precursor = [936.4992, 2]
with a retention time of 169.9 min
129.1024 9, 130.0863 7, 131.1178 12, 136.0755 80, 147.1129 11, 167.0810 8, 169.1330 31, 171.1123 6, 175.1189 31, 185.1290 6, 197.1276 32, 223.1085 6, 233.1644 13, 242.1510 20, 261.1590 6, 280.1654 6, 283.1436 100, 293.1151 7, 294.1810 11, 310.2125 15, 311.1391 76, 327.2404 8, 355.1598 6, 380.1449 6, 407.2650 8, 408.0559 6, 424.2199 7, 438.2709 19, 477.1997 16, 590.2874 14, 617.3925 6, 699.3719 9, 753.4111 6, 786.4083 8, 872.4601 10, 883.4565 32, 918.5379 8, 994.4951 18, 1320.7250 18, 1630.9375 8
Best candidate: YFLQPVLQPSYELFK
Est. probability: 99%
Other possibilities: none found
Modified residues: none | Elemental formula: C93H134N18O23 | Monoisotopic mass: 1870.9869 Da | Mass error: -1.6 ppm | Matched intensity: 79% | Bond coverage: 9 of 14 | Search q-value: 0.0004 | Neutral mass: 1870.984 Da | Order taken from the database: Y1-F2, P5-Q8, Y11-E12
Identified fragments:
129.1024,y1-18
130.0863,y1-17
136.0755,Y immonium
147.1129,y1
169.1330,internal-PV-28
197.1276,internal-PV
233.1644,internal-FL-28
242.1510,internal-LQ
261.1590,internal-FL
283.1436,a2
293.1151,internal-YE
294.1810,y2
310.2125,internal-PVL
311.1391,b2
380.1449,internal-SYE
407.2650,y3
424.2199,b3
438.2709,internal-LQPV
477.1997,internal-PSYE
699.3719,y5
786.4083,y6
883.4565,y7
994.4951,y8-17
1320.7250,y11

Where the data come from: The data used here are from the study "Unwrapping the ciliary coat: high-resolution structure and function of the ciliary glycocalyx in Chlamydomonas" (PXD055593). This sample is of Chlamydomonas reinhardtii origin. The sample: strain: M32; genotype: wild type; material: isolated cilia. Protein cleavage by trypsin. Peptides were fragmented with HCD and the spectra were recorded on Q Exactive HF.